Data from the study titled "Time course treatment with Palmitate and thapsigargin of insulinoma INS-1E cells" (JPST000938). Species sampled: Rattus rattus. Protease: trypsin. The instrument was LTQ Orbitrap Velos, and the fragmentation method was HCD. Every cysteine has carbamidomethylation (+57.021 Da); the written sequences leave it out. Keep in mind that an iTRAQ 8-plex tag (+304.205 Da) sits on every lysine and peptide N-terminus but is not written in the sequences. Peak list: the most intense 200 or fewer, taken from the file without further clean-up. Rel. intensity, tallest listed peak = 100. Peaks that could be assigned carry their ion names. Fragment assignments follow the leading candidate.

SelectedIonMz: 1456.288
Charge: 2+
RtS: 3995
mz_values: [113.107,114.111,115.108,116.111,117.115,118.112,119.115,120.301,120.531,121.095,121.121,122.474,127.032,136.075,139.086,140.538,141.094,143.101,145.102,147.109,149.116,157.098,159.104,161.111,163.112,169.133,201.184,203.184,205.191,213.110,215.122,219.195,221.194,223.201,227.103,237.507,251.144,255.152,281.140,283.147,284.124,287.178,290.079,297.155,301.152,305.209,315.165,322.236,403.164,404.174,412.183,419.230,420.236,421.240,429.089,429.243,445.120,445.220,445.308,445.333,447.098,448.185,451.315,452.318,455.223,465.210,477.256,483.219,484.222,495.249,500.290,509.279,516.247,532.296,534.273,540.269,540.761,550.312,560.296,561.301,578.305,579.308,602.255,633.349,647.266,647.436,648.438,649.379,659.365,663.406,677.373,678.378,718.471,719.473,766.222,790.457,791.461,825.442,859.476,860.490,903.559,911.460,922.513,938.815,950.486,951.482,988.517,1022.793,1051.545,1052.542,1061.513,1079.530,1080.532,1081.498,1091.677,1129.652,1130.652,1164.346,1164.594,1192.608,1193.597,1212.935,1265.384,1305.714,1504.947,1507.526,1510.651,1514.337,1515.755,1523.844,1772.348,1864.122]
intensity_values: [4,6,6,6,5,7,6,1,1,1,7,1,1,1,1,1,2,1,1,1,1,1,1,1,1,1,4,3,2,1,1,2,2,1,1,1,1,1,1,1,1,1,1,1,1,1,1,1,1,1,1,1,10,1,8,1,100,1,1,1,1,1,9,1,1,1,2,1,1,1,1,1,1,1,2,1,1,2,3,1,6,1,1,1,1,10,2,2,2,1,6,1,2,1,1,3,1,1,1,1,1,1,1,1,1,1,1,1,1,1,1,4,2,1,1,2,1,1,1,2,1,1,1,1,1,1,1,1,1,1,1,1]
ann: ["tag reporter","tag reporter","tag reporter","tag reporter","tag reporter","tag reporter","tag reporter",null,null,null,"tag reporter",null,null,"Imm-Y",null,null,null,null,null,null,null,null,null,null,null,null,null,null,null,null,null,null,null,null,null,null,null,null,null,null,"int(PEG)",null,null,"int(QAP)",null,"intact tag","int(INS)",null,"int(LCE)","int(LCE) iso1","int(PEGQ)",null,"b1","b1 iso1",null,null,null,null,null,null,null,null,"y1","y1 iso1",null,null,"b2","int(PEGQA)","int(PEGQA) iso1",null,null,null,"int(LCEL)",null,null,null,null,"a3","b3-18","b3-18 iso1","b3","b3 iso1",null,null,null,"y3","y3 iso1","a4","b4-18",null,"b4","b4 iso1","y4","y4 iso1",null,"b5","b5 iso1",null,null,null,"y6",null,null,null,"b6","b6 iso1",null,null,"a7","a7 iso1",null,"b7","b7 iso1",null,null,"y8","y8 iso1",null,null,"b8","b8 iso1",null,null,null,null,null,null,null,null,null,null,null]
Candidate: DGTVLCELINSLYPEGQAPVK
Confidence: firm
Competing matches: none close
Modifications: only the fixed ones; Calculated monoisotopic mass: 2910.5622 Da; Matched intensity: 46%; Bond coverage: 13 of 20; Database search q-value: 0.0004; Protein: Transgelin-2 (Tagln2, Q5XFX0); Observed mass: 2910.561 Da